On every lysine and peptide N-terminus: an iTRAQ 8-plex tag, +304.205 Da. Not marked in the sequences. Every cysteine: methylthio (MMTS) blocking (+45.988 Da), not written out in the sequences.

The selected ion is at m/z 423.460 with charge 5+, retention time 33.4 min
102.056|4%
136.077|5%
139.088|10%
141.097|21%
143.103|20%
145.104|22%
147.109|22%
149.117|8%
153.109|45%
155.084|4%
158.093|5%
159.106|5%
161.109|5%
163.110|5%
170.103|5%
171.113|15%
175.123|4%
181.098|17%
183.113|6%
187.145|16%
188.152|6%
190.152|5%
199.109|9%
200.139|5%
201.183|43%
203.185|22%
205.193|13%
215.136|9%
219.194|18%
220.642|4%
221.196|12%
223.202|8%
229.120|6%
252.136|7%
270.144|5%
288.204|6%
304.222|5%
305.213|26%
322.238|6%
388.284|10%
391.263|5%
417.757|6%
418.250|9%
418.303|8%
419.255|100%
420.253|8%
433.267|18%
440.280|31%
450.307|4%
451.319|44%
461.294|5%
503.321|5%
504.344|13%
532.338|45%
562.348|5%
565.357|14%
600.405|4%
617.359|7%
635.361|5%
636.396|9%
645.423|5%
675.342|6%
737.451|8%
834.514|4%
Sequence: NILDSKPTANK, probability 99%
Mods: only the fixed ones
Explained intensity: 34%
From protein: Coronin-1C (CORO1C, Q9ULV4)
Residues: 408-418
Observed mass: 2112.264 Da
Labelled peaks:
| m/z | ion |
|---|---|
| 252.136 | internal-PTA-H2O |
| 270.144 | internal-PTA |
| 305.213 | intact tag |
| 391.263 | a1 |
| 417.757 | y5²⁺ |
| 419.255 | b1 |
| 451.319 | y1 |
| 504.344 | a2 |
| 532.338 | b2 |
| 565.357 | y2 |
| 636.396 | y3 |
| 645.423 | b3 |
| 737.451 | y4 |

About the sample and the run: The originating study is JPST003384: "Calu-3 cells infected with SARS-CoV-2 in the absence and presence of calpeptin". The sample under study is from Homo sapiens. The sample: strain: Calu-3; material: cells. enzyme=trypsin. Instrument of acquisition: TripleTOF 5600.